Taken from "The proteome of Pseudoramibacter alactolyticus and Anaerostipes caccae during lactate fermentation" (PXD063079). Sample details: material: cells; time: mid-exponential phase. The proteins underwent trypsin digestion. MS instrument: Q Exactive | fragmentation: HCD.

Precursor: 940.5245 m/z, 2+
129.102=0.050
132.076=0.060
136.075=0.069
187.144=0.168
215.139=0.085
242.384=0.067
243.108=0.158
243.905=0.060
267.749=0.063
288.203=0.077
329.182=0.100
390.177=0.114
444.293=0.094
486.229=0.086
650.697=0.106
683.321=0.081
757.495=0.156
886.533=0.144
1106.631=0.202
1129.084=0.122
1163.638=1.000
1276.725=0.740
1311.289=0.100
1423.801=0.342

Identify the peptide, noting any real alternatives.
{"TINQFLGGYESLLGVIR": 0.99}

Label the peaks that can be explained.
136.075 imm(Y)
187.144 a(2)
215.139 b(2)
243.108 internal NQ
288.203 y(2)
329.182 b(3)
390.177 internal NQF
444.293 y(4)
757.495 y(7)
886.533 y(8)
1106.631 y(10)
1163.638 y(11)
1276.725 y(12)
1423.801 y(13)

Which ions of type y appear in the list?
y2, y4, y7, y8, y10, y11, y12 and y13.

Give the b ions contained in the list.
b2 and b3.

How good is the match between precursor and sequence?
Taking 940.5175 as the calculated m/z, the error equals +7.5 ppm.

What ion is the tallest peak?
The peak at m/z 1163.638 is assigned to y(11), which represents the last 11 residues (GGYESLLGVIR), charge 1+.